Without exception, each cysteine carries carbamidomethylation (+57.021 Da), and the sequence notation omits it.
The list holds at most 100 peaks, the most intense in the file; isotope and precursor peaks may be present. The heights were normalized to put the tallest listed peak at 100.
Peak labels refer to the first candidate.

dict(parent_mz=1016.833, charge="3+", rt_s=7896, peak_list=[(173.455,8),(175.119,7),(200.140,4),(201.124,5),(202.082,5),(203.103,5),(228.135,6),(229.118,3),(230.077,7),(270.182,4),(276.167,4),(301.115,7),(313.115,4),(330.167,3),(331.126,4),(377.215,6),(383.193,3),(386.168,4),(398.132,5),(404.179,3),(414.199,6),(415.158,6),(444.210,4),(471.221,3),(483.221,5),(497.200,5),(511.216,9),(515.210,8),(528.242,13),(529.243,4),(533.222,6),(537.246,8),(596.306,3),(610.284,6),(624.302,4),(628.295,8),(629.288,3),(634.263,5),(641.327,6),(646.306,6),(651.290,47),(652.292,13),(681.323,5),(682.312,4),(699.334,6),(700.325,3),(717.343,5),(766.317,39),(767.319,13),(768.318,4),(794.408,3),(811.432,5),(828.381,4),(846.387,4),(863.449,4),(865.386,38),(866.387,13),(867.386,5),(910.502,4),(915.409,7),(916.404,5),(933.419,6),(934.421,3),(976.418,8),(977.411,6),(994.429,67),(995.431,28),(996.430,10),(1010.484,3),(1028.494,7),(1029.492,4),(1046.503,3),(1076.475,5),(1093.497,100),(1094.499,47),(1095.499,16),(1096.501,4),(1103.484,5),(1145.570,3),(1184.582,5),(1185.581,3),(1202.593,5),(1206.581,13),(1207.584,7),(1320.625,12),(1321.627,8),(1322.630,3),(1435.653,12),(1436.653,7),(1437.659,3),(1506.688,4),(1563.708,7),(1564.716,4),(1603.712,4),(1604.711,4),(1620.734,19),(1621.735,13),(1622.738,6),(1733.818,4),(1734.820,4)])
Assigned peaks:
1093.497  y9
994.429  y8
1094.499  y9 iso1
651.290  y5
766.317  y6
865.386  y7
995.431  y8 iso1
1620.734  y15
1095.499  y9 iso2
1621.735  y15 iso1
866.387  y7 iso1
652.292  y5 iso1
767.319  y6 iso1
1206.581  y10
1435.653  y12
1320.625  y11
996.430  y8 iso2
515.210  b5-H2O
1321.627  y11 iso1
537.246  y4
976.418  y8-H2O
628.295  b6-H2O
1028.494  b10-H2O
915.409  b9-H2O
301.115  int(ADN)
1207.584  y10 iso1
1563.708  y14
230.077  int(DN)
175.119  y1
1436.653  y12 iso1
228.135  int(NI)
1622.738  y15 iso2
377.215  y3
699.334  b7-H2O
933.419  b9
414.199  int(ADNI)
533.222  b5
646.306  b6
202.082  int(NS)
201.124  int(SL)
717.343  b7
867.386  y7 iso2
634.263  y5-NH3
1076.475  y9-NH3
1184.582  b12-H2O
203.103  b2
1202.593  b12
1506.688  y13
1096.501  y9 iso3
331.126  int(NSE)
276.167  y2
444.210  int(NSEL)
1564.716  y14 iso1
846.387  b8
1603.712  y15-NH3
200.140  int(NI-CO)
386.168  b4-H2O
1733.818  y16
768.318  y6 iso2
1029.492  b10-H2O iso1
270.182  int(LVG)
313.115  int(NSE-H2O)
1734.820  y16 iso1
1604.711  y15-NH3 iso1
828.381  b8-H2O
1046.503  b10
229.118  int(VE)
934.421  b9 iso1
1185.581  b12-H2O iso1
1322.630  y11 iso2
330.167  int(SEL)
1145.570  b11
1437.659  y12 iso2
404.179  b4
Ranked matches:
1. TTNSELAESLVGLLGGADNIVEVDNCTTR (99%)
Elemental formula: C125H210N36O50S | Matched intensity: 86% | Backbone bonds with an ion: 26 of 28 | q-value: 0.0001 | Source protein: PTS system, N-acetylglucosamine-specific IIBC component (nagE, D5REM5) | Position in protein: 409-437 | Neutral mass: 3047.477 Da

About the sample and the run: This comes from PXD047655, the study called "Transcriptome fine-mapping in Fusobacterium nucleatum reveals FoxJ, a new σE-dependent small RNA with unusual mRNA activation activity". Sample species: Fusobacterium nucleatum subsp. nucleatum ATCC 23726. Sample conditions: strain: ATCC 23726; material: cells; genome: NZ_CP028109.1. Proteolysis was carried out with trypsin. Fragmentation: HCD; instrument: Orbitrap Fusion.